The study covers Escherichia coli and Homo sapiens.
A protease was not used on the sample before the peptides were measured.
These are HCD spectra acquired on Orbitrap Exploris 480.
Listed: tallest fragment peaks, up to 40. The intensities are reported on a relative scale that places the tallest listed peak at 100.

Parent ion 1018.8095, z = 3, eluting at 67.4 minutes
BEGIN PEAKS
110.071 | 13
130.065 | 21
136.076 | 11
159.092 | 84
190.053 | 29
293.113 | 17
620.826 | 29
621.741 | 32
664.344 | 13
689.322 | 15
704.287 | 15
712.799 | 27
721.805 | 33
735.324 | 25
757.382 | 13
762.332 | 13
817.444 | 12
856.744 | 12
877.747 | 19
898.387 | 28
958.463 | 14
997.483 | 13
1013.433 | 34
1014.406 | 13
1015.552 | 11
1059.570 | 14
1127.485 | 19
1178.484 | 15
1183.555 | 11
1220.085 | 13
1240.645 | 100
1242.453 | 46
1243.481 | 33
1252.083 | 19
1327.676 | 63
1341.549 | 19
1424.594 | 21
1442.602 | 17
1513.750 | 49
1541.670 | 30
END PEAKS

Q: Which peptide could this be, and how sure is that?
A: (ac)-M(ox)FRNQYDNDVTVWSPQGRIHQIEY
Conf.: 99%

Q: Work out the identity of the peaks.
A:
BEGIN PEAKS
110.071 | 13 imm(H)
130.065 | 21 unknown
136.076 | 11 imm(Y)
159.092 | 84 imm(W)
190.053 | 29 b1
293.113 | 17 y2-H2O
620.826 | 29 y10^2
621.741 | 32 b9^2
664.344 | 13 y11^2
689.322 | 15 y5
704.287 | 15 unknown
712.799 | 27 b11-H2O^2
721.805 | 33 b11^2
735.324 | 25 b5
757.382 | 13 y12^2
762.332 | 13 b12-H2O^2
817.444 | 12 unknown
856.744 | 12 unknown
877.747 | 19 unknown
898.387 | 28 b6
958.463 | 14 unknown
997.483 | 13 prec-CH4SO^3
1013.433 | 34 unknown
1014.406 | 13 unknown
1015.552 | 11 unknown
1059.570 | 14 unknown
1127.485 | 19 unknown
1178.484 | 15 b9-CH4SO
1183.555 | 11 b19^2
1220.085 | 13 unknown
1240.645 | 100 y10
1242.453 | 46 unknown
1243.481 | 33 unknown
1252.083 | 19 b20^2
1327.676 | 63 y11
1341.549 | 19 b10
1424.594 | 21 b11-H2O
1442.602 | 17 b11
1513.750 | 49 y12
1541.670 | 30 b12
END PEAKS

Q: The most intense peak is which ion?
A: m/z 1240.645 is labelled y10, which refers to the last 10 residues (PQGRIHQIEY), charge 1+.

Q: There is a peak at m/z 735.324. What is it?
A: That's b5 at m/z 735.324, in other words the first 5 residues (MFRNQ), charge 1+.